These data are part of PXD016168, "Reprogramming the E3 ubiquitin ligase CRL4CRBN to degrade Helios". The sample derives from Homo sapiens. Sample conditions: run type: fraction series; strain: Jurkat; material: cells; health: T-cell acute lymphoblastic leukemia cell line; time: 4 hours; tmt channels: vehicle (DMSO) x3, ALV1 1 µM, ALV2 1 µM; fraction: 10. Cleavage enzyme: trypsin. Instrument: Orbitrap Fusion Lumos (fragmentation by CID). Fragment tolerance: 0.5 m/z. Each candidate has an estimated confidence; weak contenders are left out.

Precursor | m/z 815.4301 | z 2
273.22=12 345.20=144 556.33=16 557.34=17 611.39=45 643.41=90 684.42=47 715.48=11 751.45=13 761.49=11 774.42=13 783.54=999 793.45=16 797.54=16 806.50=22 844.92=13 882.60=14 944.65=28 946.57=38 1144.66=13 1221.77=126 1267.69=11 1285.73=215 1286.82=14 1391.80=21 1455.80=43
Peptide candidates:
  (tmt)-DPPM(ox)FIPTPVDR [near certain]
Mods: a TMT 6/10/11-plex tag on the N-terminus and oxidation on M4 | Chemical formula: C71[13C]4H117N16[15N]O21S | Calculated mass: 1628.8435 Da | Mass error: +1.3 ppm | Explained intensity: 34% | Source protein: Nuclear pore complex protein Nup205 (NUP205, Q92621)
Identified fragments: 684.42 -> y6 | 944.65 -> y8 | 1285.73 -> y11 | 643.41 -> y11^2 | 345.20 -> b1 | 946.57 -> b6 | 1144.66 -> b8 | 1455.80 -> b11 | 273.22 -> y2-17 | 1267.69 -> y11-18 | 806.50 -> precursor-18^2 | 1286.82 -> y11 iso1